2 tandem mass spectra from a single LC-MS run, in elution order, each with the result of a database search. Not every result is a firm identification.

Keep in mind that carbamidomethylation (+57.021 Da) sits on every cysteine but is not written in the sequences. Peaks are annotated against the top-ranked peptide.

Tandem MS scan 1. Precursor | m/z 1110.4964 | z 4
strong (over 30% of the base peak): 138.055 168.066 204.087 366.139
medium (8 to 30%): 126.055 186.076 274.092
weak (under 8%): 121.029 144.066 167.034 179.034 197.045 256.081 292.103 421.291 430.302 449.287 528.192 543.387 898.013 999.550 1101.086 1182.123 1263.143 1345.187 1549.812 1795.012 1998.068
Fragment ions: 138.055 -> ox HexNAc fragment | 144.066 -> ox HexNAc fragment | 168.066 -> ox HexNAc-2H2O | 186.076 -> ox HexNAc-H2O | 204.087 -> ox HexNAc | 274.092 -> ox NeuAc-H2O | 292.103 -> ox NeuAc | 366.139 -> ox HexHexNAc | 421.291 -> a4 | 430.302 -> y4 | 449.287 -> b4 | 528.192 -> ox Hex2HexNAc | 543.387 -> y5 | 898.013 -> Y0++ | 999.550 -> Y1++ | 1101.086 -> Y2++ | 1182.123 -> Y3++ | 1263.143 -> Y4++ | 1795.012 -> Y0 | 1998.068 -> Y1
Call: VVLHPN(HexNAc6Hex7NeuAc1)YSQVDIGLIK [90%]

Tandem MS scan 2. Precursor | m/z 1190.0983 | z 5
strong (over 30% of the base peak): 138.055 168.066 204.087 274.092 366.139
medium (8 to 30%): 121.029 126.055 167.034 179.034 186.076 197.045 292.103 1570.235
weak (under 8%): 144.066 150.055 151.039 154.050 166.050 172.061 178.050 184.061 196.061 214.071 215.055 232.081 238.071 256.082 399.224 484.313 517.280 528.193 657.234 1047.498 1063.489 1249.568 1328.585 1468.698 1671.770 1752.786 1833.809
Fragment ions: no ion series assigned
Call: not identified

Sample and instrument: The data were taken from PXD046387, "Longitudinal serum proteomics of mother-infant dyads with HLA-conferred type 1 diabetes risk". Sample source (organism): Homo sapiens. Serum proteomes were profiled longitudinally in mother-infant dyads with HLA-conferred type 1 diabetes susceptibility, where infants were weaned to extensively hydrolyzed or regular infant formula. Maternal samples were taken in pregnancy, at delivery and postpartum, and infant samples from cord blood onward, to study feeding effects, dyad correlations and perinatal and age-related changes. Serum diluted in 8 M urea, reduced (DTT), alkylated (IAA), trypsin digested, SepPak desalted; 500 ng on EASY-nLC 1200 with 40 cm C18 column, Q Exactive HF, data-dependent top-15 HCD. The proteins had been digested by trypsin. The instrument in this experiment was Q Exactive HF; ions were fragmented by HCD.